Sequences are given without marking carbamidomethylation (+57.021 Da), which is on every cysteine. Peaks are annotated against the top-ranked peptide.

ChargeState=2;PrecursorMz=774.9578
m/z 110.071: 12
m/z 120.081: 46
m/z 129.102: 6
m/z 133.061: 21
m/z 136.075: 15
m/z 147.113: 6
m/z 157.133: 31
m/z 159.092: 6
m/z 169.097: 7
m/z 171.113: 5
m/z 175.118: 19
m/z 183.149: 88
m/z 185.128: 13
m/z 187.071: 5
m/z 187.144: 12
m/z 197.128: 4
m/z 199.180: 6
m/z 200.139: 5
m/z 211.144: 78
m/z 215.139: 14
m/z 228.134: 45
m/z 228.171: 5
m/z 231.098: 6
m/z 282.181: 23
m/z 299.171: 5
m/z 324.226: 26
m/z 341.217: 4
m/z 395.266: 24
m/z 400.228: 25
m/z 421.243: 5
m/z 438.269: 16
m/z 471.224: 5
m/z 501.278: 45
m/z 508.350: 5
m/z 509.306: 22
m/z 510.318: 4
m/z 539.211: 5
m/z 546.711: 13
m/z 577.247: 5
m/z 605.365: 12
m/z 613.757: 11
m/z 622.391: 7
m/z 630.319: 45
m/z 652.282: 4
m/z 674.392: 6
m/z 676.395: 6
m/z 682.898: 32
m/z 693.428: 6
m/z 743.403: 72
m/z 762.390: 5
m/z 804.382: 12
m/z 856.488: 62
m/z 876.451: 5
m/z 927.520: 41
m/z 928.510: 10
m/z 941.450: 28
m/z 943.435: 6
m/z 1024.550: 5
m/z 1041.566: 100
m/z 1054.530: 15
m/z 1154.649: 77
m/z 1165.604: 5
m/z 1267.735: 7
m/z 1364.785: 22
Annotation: 175.12 is y1+ +R | 400.23 is y3+ +PQ | 501.28 is y4+ +T | 630.32 is y5+ +E | 743.40 is y6+ +L | 856.49 is y7+ +L | 927.52 is y8+ +A | 1041.57 is y9+ +N | 1154.65 is y10+ +L | 1267.74 is y11+ +I | 1364.79 is y12+ +P | 682.90 is y12++ | 185.13 is b2+ +AL | 282.18 is b3+ +P | 395.27 is b4+ +I | 508.35 is b5+ +L | 622.39 is b6+ +N | 693.43 is b7+ +A | 605.37 is b6-NH3+ | 676.40 is b7-NH3+ | 157.13 is a2+ | 183.15 is internal-LP-CO | 200.14 is internal-LN-CO | 211.14 is internal-LP | 228.13 is internal-LN | 231.10 is internal-ET | 299.17 is internal-LNA | 324.23 is internal-LPI | 341.22 is internal-ILN | 438.27 is internal-PILN | 509.31 is internal-PILNA
Call: ALPILNALLETPQR
ID confidence: 0.99
Alternatives: none
Modifications: none; Formula: C70H121N19O20; Precursor error: -1.6 ppm; Explained intensity: 75%; Backbone bonds with an ion: 11 of 13; Protein: Probable ATP-dependent RNA helicase DDX47 (DDX47, Q9H0S4); Position in protein: 79-92; Protein's organism: Homo sapiens; Precursor neutral mass: 1547.901 Da; Stretches of unproven order: A1-L2, P12-Q13

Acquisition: The sample was sourced from Homo sapiens. Experimental condition: material: cultured cells; medium: RPMI 1640 with 10% fetal calf serum. Which fragmentation method? HCD.